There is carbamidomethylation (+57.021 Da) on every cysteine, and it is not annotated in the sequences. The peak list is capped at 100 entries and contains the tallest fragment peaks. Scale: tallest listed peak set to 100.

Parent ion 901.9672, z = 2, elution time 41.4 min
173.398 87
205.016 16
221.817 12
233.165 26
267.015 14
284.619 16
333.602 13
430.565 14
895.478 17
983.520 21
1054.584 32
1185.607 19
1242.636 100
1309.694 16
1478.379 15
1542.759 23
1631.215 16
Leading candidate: FISNVGMATNYLVFAR, probability 90%
Modified residues: none | Elemental formula: C83H127N21O22S | Calculated mass: 1801.9185 Da | Mass error: +0.7 ppm | Explained intensity: 48% | Cleavages seen: 5 of 15 | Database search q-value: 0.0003 | Species: Ferrimicrobium acidiphilum | Neutral mass: 1801.920 Da
Marked peaks:
- y(8), 983.520
- y(9), 1054.584
- y(10), 1185.607
- y(11), 1242.636
- y(14), 1542.759
- a(2), 233.165

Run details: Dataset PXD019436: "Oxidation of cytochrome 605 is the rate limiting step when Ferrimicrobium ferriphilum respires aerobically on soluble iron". The sample under study is from Ferrimicrobium acidiphilum DSM 19497. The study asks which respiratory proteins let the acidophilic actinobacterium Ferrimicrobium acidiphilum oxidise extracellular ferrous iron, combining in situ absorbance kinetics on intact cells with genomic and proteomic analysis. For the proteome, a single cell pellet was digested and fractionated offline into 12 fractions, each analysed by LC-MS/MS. The sample: run type: fraction series; strain: DSM 19497; material: cells; fraction: basic reverse phase fraction 07. Enzymatic digestion was performed using trypsin. Data were collected with HCD fragmentation on Orbitrap Fusion.